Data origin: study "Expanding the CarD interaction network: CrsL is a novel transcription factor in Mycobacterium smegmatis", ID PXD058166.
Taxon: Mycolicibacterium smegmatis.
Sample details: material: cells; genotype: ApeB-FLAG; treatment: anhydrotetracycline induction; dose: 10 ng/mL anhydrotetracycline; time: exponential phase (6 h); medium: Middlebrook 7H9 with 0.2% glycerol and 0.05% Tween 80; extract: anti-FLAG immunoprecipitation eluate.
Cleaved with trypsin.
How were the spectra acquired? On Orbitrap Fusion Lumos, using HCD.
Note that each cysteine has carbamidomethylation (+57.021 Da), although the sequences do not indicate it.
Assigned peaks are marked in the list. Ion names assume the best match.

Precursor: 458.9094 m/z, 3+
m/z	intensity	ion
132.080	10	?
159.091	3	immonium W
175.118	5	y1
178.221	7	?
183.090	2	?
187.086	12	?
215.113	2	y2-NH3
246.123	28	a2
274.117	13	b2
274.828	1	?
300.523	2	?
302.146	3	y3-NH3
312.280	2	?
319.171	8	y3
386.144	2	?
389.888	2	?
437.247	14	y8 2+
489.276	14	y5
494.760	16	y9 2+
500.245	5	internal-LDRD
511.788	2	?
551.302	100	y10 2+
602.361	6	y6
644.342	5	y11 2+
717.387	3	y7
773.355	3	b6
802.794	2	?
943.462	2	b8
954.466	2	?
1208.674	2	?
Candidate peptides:
1) SWLDRDLGISGR: very high, 99%
Theoretical neutral mass: 1373.7052 Da
Mass error: +0.9 ppm
Explained intensity: 83%
Bond coverage: 10 of 11
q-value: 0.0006
Taxon: Mycolicibacterium smegmatis
Observed mass: 1373.706 Da